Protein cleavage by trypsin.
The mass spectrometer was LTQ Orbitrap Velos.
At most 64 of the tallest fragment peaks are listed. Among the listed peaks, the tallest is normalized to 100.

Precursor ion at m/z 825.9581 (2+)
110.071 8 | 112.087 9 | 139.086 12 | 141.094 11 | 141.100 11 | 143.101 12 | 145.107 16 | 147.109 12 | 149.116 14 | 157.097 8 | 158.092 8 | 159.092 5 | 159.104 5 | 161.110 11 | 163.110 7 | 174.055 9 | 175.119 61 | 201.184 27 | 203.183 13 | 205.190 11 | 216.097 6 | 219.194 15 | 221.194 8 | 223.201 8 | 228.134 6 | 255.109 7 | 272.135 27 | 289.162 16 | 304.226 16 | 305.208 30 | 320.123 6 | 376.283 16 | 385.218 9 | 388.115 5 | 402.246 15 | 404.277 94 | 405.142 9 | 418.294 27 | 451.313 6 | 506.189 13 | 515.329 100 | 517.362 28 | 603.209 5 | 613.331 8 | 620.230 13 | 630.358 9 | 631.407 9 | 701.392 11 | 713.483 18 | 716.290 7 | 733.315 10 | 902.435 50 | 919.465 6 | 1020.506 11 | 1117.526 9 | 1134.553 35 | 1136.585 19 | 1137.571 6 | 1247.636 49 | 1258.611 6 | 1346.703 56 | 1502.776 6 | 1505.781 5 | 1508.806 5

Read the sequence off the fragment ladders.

A neutral mass of 1649.902 Da follows from the precursor at m/z 825.9581 with charge 2+.

y ladder, starting at 19.018 for water plus a proton, read from the C-terminus:
y1 175.119: +156.101 = R
y2 289.162: +114.043 = N
y3 402.246: +113.084 = L/I
y4 515.329: +113.083 = L/I
y5 630.358: +115.029 = D
y6 701.392: +71.034 = A
y(n) 919.465: +218.073 = a gap consistent with A + M(+15.99), or M + S
y(n) 1020.506: +101.041 = T
y(n) 1134.553: +114.047 = N
y(n) 1247.636: +113.083 = L/I
Whole peptide (MH+) minus the last y ion: 403.27 = V with the terminal +304.21

The b-ion series, read from the N-terminus, with a start of 1.007 (one proton):
b1 404.277: +403.270 = V with the terminal +304.21
b2 517.362: +113.085 = L/I
b3 631.407: +114.045 = N
b(n) 1136.585: +505.178 = a gap, left open

These singly charged ions give only part of the sequence: [iTRAQ8plex]-VLNT{218.073}ADLLNR. Read L as L or I.

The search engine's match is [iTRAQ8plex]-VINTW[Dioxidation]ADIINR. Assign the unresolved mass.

218.073 = W[Dioxidation] (calculated 218.069)
Whole peptide: calculated 1649.904 Da, measured 1649.902.

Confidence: fairly confident, 90%
Peak annotations:
| m/z | ion |
|---|---|
| 175.119 | y1 |
| 289.162 | y2 |
| 402.246 | y3 |
| 515.329 | y4 |
| 630.358 | y5 |
| 701.392 | y6 |
| 919.465 | y7 |
| 1020.506 | y8 |
| 1134.553 | y9 |
| 1247.636 | y10 |
| 404.277 | b1 |
| 517.362 | b2 |
| 631.407 | b3 |
| 1136.585 | b7 |
| 158.092 | y1-NH3 |
| 272.135 | y2-NH3 |
| 385.218 | y3-NH3 |
| 613.331 | y5-NH3 |
| 902.435 | y7-NH3 |
| 1117.526 | y9-NH3 |
| 376.283 | a1 |
| 216.097 | internal NT |
| 228.134 | internal IN |
| 320.123 | internal TW[Dioxidation] |
| 405.142 | internal W[Dioxidation]AD |
| 506.189 | internal TW[Dioxidation]AD |
| 112.087 | imm. R-NH3 |
| 159.092 | imm. W |